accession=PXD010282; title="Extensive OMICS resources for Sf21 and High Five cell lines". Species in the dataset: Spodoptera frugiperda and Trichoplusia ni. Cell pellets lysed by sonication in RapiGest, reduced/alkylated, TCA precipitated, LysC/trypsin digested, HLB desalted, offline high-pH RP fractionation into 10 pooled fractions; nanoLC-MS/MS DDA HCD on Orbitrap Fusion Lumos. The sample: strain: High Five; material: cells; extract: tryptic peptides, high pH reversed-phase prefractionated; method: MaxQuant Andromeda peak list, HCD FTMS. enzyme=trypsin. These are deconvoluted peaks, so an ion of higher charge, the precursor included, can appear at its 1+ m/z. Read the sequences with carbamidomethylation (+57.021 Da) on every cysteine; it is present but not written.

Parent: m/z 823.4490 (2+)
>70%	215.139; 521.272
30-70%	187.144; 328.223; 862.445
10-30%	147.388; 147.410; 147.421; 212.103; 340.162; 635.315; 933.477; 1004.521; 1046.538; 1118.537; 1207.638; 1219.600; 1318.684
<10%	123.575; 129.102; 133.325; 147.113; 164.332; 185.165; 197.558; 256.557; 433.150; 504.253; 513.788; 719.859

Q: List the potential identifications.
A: TLIVTNAAGGLNPNYK
Conf.: very high, 99%

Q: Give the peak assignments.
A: 129.102 is y1-H2O+; 147.113 is y1+; 187.144 is a2+; 212.103 is int(NP); 215.139 is b2+; 328.223 is b3+; 504.253 is y4-NH3+; 521.272 is y4+; 635.315 is y5+; 862.445 is y8+; 933.477 is y9+; 1004.521 is y10+; 1118.537 is y11+; 1219.600 is y12+; 1318.684 is y13+

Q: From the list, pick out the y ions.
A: y1, y4, y5, y8, y9, y10, y11, y12 and y13.

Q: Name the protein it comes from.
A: Purine nucleoside phosphorylase (LOC113496055, A0A7E5VS26, Trichoplusia ni), residues 151 to 166.